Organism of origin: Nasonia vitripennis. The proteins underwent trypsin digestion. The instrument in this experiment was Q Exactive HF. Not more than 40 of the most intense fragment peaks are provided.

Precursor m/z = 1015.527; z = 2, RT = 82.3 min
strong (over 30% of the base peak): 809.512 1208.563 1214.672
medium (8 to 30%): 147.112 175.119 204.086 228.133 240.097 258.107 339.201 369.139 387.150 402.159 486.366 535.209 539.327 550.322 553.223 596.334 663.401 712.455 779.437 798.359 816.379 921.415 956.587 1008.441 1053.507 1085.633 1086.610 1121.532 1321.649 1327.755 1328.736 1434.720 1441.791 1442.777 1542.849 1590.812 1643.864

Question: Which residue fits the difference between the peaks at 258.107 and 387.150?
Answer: Peak-to-peak difference 129.043; matches glutamate (E), residue mass 129.043.

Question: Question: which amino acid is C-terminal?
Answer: It is lysine (K).

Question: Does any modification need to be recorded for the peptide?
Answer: The answer is no.

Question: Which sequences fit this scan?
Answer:
  EQETTNLEEFPPELLIK [0.90]

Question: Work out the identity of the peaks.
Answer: y1 = 147.11 | int(NL) = 228.13 | b2-H2O = 240.10 | b2 = 258.11 | b3-H2O = 369.14 | b3 = 387.15 | y4 = 486.37 | int(PPELL) = 550.32 | y6 = 712.46 | b7-H2O = 798.36 | y7 = 809.51 | b7 = 816.38 | y8 = 956.59 | y9 = 1085.63 | y10 = 1214.67 | y11 = 1327.76 | y12 = 1441.79 | y13 = 1542.85 | y14 = 1643.86

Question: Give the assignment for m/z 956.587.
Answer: The peak at m/z 956.587 is assigned to y8, which represents the last 8 residues (FPPELLIK), charge 1+.